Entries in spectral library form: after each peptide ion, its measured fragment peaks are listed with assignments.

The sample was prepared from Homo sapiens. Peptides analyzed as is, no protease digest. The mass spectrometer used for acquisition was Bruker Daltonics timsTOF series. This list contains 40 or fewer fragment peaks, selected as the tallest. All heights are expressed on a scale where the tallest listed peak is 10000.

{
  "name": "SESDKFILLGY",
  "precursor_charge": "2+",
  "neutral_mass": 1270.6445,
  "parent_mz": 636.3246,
  "ions": [[807.3850, 10000, "b7"], [1033.5570, 5205, "b9"], [920.4740, 4597, "b8"], [977.4880, 3711], [704.3860, 3213], [1342.8879, 2446], [899.4570, 2404], [694.2980, 2261, "b6"], [583.3290, 2089], [817.4730, 2041], [860.4410, 1929], [886.4700, 1892], [571.3290, 1803], [1005.5290, 1704], [944.5560, 1682], [619.3000, 1665], [626.9090, 1597], [1055.5670, 1575, "y9"], [932.4580, 1566], [701.3510, 1542], [1090.5811, 1506, "b10"], [342.1280, 1498], [1029.5660, 1420], [408.2110, 1416], [833.4520, 1353], [865.4010, 1315], [739.3540, 1313], [862.4790, 1313], [873.3160, 1292], [741.4200, 1270], [870.4310, 1223], [736.4150, 1203], [831.4650, 1180], [761.3070, 1176], [1957.9730, 1171], [527.2450, 1146], [967.5490, 1112], [638.7230, 1110], [460.7370, 1104, "b8++"], [670.1980, 1099]]
}
Est. probability: 0.99

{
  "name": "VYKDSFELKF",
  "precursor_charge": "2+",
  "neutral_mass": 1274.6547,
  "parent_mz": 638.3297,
  "ions": [[1275.6580, 10000, "precursor"], [1013.5230, 6729, "y8"], [1176.5820, 4124, "y9"], [885.4290, 3032, "y7"], [982.4760, 2458, "b8"], [848.4500, 1940], [720.3530, 1780], [835.4430, 1777], [869.4000, 1693, "b7"], [607.2750, 1326], [1011.5020, 1285], [770.3480, 1036], [592.2620, 925], [807.4460, 847], [855.4320, 845], [294.1760, 771, "y2"], [575.2850, 759, "b5-H2O"], [407.2530, 701, "y3"], [442.1920, 687], [1257.6040, 637], [589.2900, 636], [479.1660, 617, "internal DSFE"], [883.4160, 610], [683.3680, 583, "y5"], [702.3400, 563], [565.2940, 555], [721.3470, 498], [851.3930, 453, "b7-H2O"], [518.2300, 410], [867.4130, 409, "y7-H2O"], [955.4980, 381], [713.4030, 363], [965.4870, 355], [709.3830, 345], [564.2700, 332], [476.2260, 331], [536.2920, 302, "y4"], [698.3970, 301], [426.2010, 300, "b7-H2O++"], [619.3400, 288]]
}
Est. probability: 0.99

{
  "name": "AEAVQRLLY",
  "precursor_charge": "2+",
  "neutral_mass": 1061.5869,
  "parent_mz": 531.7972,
  "ions": [[862.5090, 10000, "y7"], [692.4020, 4807, "y5"], [1061.6130, 3882], [791.4750, 3879, "y6"], [881.5190, 2849, "b8"], [768.4300, 2000, "b7"], [655.3550, 1696, "b6"], [681.4280, 1545], [564.3470, 1493, "y4"], [785.3770, 1161], [973.5350, 752, "y8-H2O"], [1064.5930, 731], [566.3160, 659], [272.1190, 551, "b3"], [769.4200, 516], [671.2900, 513], [991.5620, 500, "y8"], [572.2390, 486], [962.5270, 479], [674.4000, 466], [740.4330, 451, "a7"], [568.3540, 446], [845.4760, 445, "y7-NH3"], [697.3980, 429], [853.5180, 426, "a8"], [540.3550, 420], [427.2480, 406], [610.3900, 391], [947.4620, 391], [767.4130, 386], [441.2210, 381], [789.4510, 349], [679.3780, 334], [706.4030, 323], [455.2660, 318, "internal AVQR"], [370.7200, 315], [837.4570, 305], [639.3980, 292], [551.3270, 263], [627.3650, 261]]
}
Est. probability: 0.99

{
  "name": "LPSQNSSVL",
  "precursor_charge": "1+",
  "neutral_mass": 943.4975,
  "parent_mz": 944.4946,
  "ions": [[796.3910, 10000, "b8-NH3"], [813.4000, 9824, "b8"], [926.4810, 9658, "precursor-H2O"], [627.3030, 6880, "b6"], [427.1910, 5728, "internal PSQN"], [795.4060, 5449, "b8-H2O"], [785.4150, 4998, "a8"], [831.4130, 4897, "y8"], [566.2710, 4631], [696.3340, 4619, "b7-H2O"], [916.5240, 4021], [540.2760, 3723, "b5"], [546.3460, 3523], [647.3350, 2830, "y6"], [714.3370, 2705, "b7"], [612.2980, 2590], [609.2880, 2488, "b6-H2O"], [478.2200, 2394], [779.3540, 2244], [629.3150, 2159, "y6-H2O"], [727.3320, 1962], [698.3050, 1902], [514.2250, 1810, "internal PSQNS"], [382.1350, 1801], [506.2010, 1738], [588.2720, 1675], [687.3430, 1661], [434.1520, 1654], [833.4020, 1622], [909.4630, 1610], [519.2640, 1600, "y5"], [534.2970, 1586], [501.2200, 1566], [426.2340, 1544, "b4"], [734.3860, 1533, "y7"], [684.2960, 1506], [700.3170, 1417], [690.2540, 1409], [678.3110, 1385], [882.4210, 1382]]
}
Est. probability: 0.99

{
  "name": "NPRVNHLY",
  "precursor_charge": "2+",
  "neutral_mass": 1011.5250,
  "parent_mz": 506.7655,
  "ions": [[718.3680, 10000, "b6"], [581.3100, 6631, "b5"], [690.3730, 5439, "a6"], [1012.5340, 3193, "precursor"], [701.3410, 2228, "b6-NH3"], [831.4590, 1121, "b7"], [995.4970, 1069], [673.3520, 827], [803.4590, 820, "a7"], [564.2820, 756, "b5-NH3"], [553.3160, 746, "a5"], [735.4110, 721], [674.3650, 657], [467.2670, 561, "b4"], [814.4340, 551, "b7-NH3"], [880.5580, 481], [786.4670, 405], [558.2660, 389], [672.3490, 384], [537.2970, 381], [699.4030, 364], [849.4600, 326], [613.3150, 322], [667.3290, 321], [497.3390, 321], [425.2290, 310], [439.2680, 308, "a4"], [497.7750, 303], [1014.5280, 299], [450.2400, 278, "b4-NH3"], [484.2920, 271], [604.3330, 265, "internal PRVNH"], [684.3310, 257], [898.4890, 257, "y7"], [489.7470, 247], [681.4440, 231], [673.0190, 227], [862.5600, 222], [651.3820, 218], [655.3240, 215]]
}
Est. probability: 0.99